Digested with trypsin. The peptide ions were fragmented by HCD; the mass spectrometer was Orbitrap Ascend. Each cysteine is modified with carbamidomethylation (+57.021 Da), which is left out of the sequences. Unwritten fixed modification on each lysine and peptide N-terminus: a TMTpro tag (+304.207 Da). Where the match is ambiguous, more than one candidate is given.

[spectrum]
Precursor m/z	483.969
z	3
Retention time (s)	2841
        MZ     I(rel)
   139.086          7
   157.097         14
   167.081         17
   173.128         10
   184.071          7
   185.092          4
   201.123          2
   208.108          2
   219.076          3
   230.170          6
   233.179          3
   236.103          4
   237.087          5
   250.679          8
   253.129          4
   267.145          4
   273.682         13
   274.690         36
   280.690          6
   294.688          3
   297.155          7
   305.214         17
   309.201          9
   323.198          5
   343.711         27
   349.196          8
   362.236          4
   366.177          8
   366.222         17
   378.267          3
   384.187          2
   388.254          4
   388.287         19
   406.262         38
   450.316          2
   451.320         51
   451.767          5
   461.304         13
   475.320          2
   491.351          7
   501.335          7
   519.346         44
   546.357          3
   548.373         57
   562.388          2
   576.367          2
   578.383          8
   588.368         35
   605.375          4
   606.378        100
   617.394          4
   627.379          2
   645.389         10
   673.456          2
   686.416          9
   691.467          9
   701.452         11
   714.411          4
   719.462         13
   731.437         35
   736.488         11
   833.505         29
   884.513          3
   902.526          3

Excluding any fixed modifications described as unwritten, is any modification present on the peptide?
No, nothing to report.

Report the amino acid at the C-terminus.
Lysine, written K.

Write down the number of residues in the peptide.
9 residues.

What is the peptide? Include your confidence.
GLAALDGPK, probability 0.98

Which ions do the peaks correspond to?
- 274.69: y2^2
- 294.69: y3-17^2
- 305.21: whole tag
- 362.24: b1
- 451.32: y1
- 475.32: b2
- 546.36: b3
- 548.37: y2
- 588.37: y3-17
- 617.39: b4
- 833.51: y5
- 884.51: b7-18
- 902.53: b7

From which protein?
Cytochrome P450 4X1 (CYP4X1, Q8N118), residues 124 to 132.

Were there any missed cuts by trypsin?
No missed cleavages.

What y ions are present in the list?
y1, y2 and y5.

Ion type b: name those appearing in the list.
b1, b2, b3, b4 and b7.